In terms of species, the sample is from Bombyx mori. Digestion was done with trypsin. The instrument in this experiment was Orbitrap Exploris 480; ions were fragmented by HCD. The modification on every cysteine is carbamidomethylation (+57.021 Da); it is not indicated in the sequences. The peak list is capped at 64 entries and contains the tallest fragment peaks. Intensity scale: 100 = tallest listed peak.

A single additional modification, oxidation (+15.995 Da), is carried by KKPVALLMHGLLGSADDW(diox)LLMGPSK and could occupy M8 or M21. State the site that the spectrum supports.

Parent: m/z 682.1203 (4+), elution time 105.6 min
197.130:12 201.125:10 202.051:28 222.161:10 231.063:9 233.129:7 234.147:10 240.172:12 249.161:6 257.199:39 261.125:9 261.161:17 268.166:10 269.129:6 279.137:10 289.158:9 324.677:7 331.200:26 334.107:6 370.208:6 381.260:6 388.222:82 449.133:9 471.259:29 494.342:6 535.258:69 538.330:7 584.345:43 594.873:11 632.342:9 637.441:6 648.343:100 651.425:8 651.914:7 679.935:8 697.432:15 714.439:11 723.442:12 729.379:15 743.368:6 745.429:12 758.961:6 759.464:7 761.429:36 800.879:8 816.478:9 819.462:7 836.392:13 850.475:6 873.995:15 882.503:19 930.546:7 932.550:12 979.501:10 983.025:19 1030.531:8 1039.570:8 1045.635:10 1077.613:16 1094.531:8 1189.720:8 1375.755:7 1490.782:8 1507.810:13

Take y_5+ at 535.258, y_6+ at 648.343 and y_7+ at 761.429: this evidence fits M21 and not M8. The answer is M21, corresponding to KKPVALLMHGLLGSADDW(diox)LLM(ox)GPSK.

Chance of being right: 90%
Interpreted peaks: 197.13 -> PV internal | 231.06 -> DD internal | 234.15 -> y_2+ | 240.17 -> b_2-NH3+ | 257.20 -> b_2+ | 268.17 -> PVA internal | 324.68 -> y_6++ | 331.20 -> y_3+ | 334.11 -> DW(diox) internal | 370.21 -> y_4-H2O+ | 388.22 -> y_4+ | 449.13 -> DDW(diox) internal | 471.26 -> y_5-CH4SO+ | 494.34 -> PVALL internal | 535.26 -> y_5+ | 538.33 -> b_10++ | 584.35 -> y_6-CH4SO+ | 594.87 -> b_11++ | 637.44 -> b_6+ | 648.34 -> y_6+ | 697.43 -> y_7-CH4SO+ | 714.44 -> b_14-H2O++ | 723.44 -> b_14++ | 758.96 -> b_15++ | 759.46 -> b_15++ M+1 | 761.43 -> y_7+ | 816.48 -> b_16++ | 874.00 -> b_17++ | 979.50 -> y_8+ | 983.03 -> b_18++ | 1030.53 -> y_9-CH4SO+ | 1039.57 -> b_19++ | 1094.53 -> y_9+